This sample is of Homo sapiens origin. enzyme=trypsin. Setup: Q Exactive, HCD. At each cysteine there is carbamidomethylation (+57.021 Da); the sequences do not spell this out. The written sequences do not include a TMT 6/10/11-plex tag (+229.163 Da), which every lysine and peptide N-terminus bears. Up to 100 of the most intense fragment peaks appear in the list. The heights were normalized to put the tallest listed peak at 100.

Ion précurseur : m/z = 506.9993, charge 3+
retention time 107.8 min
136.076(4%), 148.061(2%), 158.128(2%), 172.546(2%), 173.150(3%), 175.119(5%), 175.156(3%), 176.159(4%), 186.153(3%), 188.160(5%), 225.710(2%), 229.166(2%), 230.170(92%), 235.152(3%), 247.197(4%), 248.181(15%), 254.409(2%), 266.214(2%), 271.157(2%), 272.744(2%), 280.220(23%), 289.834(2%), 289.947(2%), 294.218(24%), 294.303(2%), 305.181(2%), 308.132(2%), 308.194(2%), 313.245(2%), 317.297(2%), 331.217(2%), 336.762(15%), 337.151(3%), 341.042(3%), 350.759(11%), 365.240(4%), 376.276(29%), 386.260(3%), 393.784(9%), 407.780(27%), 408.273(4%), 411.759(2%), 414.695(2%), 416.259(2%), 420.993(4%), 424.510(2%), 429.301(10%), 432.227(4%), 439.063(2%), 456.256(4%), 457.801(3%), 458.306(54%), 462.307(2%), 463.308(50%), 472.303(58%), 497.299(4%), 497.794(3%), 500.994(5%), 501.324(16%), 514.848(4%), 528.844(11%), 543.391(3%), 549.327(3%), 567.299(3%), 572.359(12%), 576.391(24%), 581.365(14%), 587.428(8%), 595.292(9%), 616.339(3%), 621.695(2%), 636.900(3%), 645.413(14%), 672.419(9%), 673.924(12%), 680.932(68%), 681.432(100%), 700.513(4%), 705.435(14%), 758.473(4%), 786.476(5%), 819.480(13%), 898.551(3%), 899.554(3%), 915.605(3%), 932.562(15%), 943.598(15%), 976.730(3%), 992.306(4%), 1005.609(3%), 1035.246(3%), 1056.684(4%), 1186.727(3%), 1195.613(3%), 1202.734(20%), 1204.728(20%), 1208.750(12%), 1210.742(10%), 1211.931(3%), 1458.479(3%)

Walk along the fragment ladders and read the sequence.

The precursor at m/z 506.9993 with charge 3+ has a neutral mass of 1517.976 Da.

For the y series, read from the C-terminus and start from water plus a proton (19.018):
y1 376.276: +357.258 = K(+229.16)
y2 463.308: +87.032 = S
y3 576.391: +113.083 = L/I
y4 705.435: +129.044 = E
y5 819.480: +114.045 = N
y6 932.562: +113.082 = L/I
From the end of the y ladder to the whole peptide (MH+): 586.42 = K(+229.16) with the terminal +229.16

b-ion series, N-terminus onward, starting at 1.007 (a proton):
b1 587.428: +586.421 = K(+229.16) with the terminal +229.16
b2 700.513: +113.085 = L/I
b4 943.598: +243.085 = a gap that may be D + Q, or E + N, or G + W (this step gives no order)
b5 1056.684: +113.086 = L/I
Last b ion to MH+ minus water: 444.29 = a gap that may be K(+229.16) + S (this step gives no order)

The sequence assigned to this spectrum is KLNEISK, and its computed mass is 1517.975 Da. Caveat: nothing in these steps tells L from I.

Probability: 90%
Other contenders: KLNELSK [5%]
Interpreted peaks, taking the likeliest candidate:
- tag ion, 230.170
- b1²⁺, 294.218
- b2²⁺, 350.759
- y1, 376.276
- b3²⁺, 407.780
- y2, 463.308
- b4²⁺, 472.303
- p-H2O³⁺, 500.994
- p-NH3³⁺, 501.324
- b5²⁺, 528.844
- b6²⁺, 572.359
- y3, 576.391
- b1, 587.428
- b2, 700.513
- y4, 705.435
- y5, 819.480
- a4, 915.605
- y6, 932.562
- b4, 943.598
- b5, 1056.684